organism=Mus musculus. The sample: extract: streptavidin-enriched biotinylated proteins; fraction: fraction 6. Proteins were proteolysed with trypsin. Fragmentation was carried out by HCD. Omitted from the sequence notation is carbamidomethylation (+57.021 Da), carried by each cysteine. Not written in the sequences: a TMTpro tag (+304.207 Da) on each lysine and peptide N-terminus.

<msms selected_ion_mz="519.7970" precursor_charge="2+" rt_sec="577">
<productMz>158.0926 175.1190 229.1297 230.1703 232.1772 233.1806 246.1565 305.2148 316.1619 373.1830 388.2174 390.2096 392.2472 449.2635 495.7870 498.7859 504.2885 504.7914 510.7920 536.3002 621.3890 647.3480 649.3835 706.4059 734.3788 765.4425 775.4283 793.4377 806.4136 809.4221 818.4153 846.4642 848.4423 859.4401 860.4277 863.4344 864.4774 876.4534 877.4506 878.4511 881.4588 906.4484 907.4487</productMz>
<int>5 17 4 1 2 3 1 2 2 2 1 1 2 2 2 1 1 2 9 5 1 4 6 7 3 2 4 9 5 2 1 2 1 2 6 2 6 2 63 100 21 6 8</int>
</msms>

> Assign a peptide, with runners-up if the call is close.
SGSLGSAR
Confidence: almost certain
Other candidates: nothing close

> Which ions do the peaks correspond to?
* 158.0926 = y1-NH3
* 175.1190 = y1
* 229.1297 = y2-NH3
* 246.1565 = y2
* 305.2148 = tag ion
* 316.1619 = y3-NH3
* 373.1830 = y4-NH3
* 390.2096 = y4
* 392.2472 = b1
* 449.2635 = b2
* 510.7920 = prec-H2O++
* 536.3002 = b3
* 621.3890 = a4
* 647.3480 = y7
* 649.3835 = b4
* 706.4059 = b5
* 765.4425 = a6
* 775.4283 = b6-H2O
* 793.4377 = b6
* 846.4642 = b7-H2O
* 864.4774 = b7

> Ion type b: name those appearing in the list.
b1, b2, b3, b4, b5, b6 and b7.

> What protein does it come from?
DENN domain-containing protein 4B (Dennd4b, Q3U1Y4), residues 959 to 966.

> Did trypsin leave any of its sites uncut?
No site was missed.

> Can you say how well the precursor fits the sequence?
From the calculated m/z, 519.7968, an error of +0.4 ppm follows.